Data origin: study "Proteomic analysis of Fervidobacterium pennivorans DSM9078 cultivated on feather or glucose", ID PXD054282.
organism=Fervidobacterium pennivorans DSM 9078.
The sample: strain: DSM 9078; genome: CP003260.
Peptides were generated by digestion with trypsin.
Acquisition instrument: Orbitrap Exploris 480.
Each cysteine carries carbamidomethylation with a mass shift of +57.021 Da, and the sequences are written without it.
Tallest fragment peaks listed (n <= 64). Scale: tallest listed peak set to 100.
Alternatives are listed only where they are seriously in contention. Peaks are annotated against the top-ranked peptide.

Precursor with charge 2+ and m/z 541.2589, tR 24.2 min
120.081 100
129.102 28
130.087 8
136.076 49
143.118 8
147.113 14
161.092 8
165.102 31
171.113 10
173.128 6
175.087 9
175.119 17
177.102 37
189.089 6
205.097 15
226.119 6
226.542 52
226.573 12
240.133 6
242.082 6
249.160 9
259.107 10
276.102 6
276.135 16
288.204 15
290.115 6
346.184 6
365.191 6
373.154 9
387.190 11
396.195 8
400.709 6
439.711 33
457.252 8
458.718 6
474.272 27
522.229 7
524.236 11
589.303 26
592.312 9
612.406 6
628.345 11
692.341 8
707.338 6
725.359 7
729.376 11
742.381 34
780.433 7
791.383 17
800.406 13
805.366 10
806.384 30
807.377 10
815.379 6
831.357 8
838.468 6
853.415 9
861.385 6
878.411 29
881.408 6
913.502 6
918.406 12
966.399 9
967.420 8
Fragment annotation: 175.119 y1; 288.204 y2; 474.272 y4; 692.341 y6; 806.384 y7; 276.135 b2; 628.345 y6-CH4SO; 742.381 y7-CH4SO; 458.718 y8-H2O^2+; 259.107 b2-NH3; 373.154 b3-NH3; 276.102 internal AM[Oxidation]G; 120.081 imm F
Ranked matches: {"FQNAM[Oxidation]GELR": "firm, 99%"}
Calculated mass: 1080.5022 Da
Precursor mass error: +0.9 ppm
Matched intensity: 31%
Species: Fervidobacterium pennivorans
Precursor neutral mass: 1080.503 Da